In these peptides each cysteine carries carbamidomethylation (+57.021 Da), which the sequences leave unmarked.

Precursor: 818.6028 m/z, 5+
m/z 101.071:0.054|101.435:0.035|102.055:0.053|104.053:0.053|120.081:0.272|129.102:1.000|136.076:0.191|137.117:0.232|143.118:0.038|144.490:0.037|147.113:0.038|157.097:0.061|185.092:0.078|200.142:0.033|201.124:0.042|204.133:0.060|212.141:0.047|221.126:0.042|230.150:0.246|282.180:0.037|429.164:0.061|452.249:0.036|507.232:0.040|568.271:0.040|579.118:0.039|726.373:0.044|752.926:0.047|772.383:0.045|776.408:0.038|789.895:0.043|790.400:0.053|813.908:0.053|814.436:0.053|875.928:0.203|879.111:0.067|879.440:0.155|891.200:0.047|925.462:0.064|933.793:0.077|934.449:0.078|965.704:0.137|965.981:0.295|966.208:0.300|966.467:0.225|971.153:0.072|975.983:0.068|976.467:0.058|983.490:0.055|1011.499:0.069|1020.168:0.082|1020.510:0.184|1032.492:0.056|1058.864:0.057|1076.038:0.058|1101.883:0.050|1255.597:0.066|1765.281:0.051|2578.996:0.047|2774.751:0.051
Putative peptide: TKPSDEEMLFIYGHYKQATVGDINTERPGMLDFTGK
Confidence: very likely
Elemental formula: C181H278N46O58S2
Share of listed intensity explained: 54%
Protein's organism: Homo sapiens
Measured neutral mass: 4087.978 Da
Identified fragments:
147.113,y1
204.133,y2
452.249,y4
789.895,y14(2+)
875.928,y16(2+)
925.462,y17(2+)
975.983,y18(2+)
1011.499,y19(2+)
879.111,y24(3+)
971.153,y26(3+)
1020.168,y27(3+)
230.150,b2
129.102,y1-H2O
212.141,b2-H2O
507.232,b9-H2O(2+)
429.164,int(PSDE)
101.071,imm Q
102.055,imm E
104.053,imm M
120.081,imm F
136.076,imm Y
790.400,y14(2+) M+1
879.440,y24(3+) M+1
1020.510,y27(3+) M+1

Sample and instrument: The origin of the sample is Homo sapiens. Sample details: strain: MCF-7; material: cell lysate; method: SILAC, Q Exactive; silac pair: MCF-7 vs MCF-7 control. Proteolysis: trypsin. Fragmentation technique: HCD.